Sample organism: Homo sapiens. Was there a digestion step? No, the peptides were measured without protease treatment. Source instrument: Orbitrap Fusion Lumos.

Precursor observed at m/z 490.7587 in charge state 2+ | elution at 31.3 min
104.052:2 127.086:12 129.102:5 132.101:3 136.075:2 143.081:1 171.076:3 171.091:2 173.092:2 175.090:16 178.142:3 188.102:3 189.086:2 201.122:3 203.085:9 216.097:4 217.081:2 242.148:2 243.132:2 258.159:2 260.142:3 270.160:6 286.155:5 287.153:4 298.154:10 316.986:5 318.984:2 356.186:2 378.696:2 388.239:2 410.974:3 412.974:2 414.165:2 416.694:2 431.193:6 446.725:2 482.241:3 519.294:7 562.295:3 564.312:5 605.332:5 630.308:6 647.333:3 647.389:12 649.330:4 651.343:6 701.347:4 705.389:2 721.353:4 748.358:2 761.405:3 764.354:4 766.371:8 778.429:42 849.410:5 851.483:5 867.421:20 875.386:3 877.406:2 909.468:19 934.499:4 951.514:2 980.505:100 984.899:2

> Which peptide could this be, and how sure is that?
AMMKKMQL
Assignment confidence: confident

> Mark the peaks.
104.052 imm M, 132.101 y1, 175.090 a2, 203.085 b2, 242.148 y2-H2O, 243.132 y2-NH3, 388.239 int. MKK, 416.694 b7-NH3^2+, 446.725 y7-NH3^2+, 482.241 p-NH3^2+, 519.294 y4, 647.389 y5, 721.353 b6, 761.405 y6-NH3, 778.429 y6, 849.410 b7, 909.468 y7, 980.505 p

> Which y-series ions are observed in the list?
y1, y4, y5, y6 and y7.

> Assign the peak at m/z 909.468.
m/z 909.468 = y7; the last 7 residues (MMKKMQL), charge 1+.